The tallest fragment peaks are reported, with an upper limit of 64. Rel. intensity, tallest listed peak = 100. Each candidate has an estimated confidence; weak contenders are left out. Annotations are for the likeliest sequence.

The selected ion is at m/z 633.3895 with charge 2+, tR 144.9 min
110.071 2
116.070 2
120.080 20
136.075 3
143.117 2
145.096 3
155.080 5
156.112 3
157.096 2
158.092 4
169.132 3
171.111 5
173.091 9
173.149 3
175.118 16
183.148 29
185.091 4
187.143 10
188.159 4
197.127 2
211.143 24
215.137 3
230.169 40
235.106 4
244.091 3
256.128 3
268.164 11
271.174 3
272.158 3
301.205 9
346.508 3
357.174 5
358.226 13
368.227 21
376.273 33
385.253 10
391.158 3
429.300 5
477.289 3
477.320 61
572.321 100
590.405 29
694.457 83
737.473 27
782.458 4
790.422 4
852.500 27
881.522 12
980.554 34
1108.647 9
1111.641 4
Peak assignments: y1 at 175.118; y3 at 385.253; y6 at 694.457; b1 at 301.205; b2 at 358.226; b4 at 572.321; b6 at 782.458; b7 at 881.522; y1-NH3 at 158.092; y2-NH3 at 271.174; y3-NH3 at 368.227; a3 at 429.300; cleaved tag at 230.169
Sequence: (tmt)-AGVDPLVPLR (very high)
Mods: a TMT 6/10/11-plex tag on the N-terminus
Formula: C55[13C]4H101N14[15N]O15
Error: -4.9 ppm
Bonds covered: 6 of 9
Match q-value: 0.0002
Stretches of unproven order: V3-D4, P5-L6, P8-L9

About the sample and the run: Species listed for the study: Mus musculus and Rattus norvegicus. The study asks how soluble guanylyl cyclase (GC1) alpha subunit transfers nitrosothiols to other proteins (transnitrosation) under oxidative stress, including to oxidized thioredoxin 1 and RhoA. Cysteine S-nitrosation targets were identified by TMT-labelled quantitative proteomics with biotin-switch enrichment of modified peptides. Peptides were generated by digestion with trypsin. Instrument for these spectra: Q Exactive HF.